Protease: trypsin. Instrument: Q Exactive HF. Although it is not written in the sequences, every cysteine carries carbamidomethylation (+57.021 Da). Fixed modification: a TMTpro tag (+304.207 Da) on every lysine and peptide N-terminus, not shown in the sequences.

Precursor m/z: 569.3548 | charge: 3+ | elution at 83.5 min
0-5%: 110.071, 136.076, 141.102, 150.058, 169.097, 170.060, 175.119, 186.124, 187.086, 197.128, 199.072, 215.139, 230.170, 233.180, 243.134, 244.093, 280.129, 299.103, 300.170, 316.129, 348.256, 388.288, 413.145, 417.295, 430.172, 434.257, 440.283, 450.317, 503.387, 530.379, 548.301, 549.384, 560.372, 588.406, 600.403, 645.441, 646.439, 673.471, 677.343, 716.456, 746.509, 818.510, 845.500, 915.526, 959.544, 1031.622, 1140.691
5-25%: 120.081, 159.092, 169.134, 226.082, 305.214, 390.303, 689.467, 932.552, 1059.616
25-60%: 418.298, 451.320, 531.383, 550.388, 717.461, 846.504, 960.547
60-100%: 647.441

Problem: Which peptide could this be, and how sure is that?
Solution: ILWENVPVK
Posterior probability: 0.99
Not ruled out: none found

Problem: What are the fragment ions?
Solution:
159.092  imm. W
169.134  internal-VP-CO
197.128  internal-VP
226.082  internal-EN-H2O
244.093  internal-EN
300.170  internal-LW
305.214  intact tag
316.129  internal-WE
390.303  a1+
418.298  b1+
430.172  internal-WEN
451.320  y1+
503.387  a2+
531.383  b2+
550.388  y2+
647.441  y3+
689.467  a3+
717.461  b3+
746.509  y4+
818.510  a4+
846.504  b4+
932.552  a5+
960.547  b5+
1031.622  a6+
1059.616  b6+

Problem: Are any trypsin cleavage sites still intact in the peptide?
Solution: Zero missed sites.

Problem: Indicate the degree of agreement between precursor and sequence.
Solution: With a calculated m/z of 569.3547, the error comes to +0.1 ppm.

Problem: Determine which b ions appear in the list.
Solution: b1, b2, b3, b4, b5 and b6.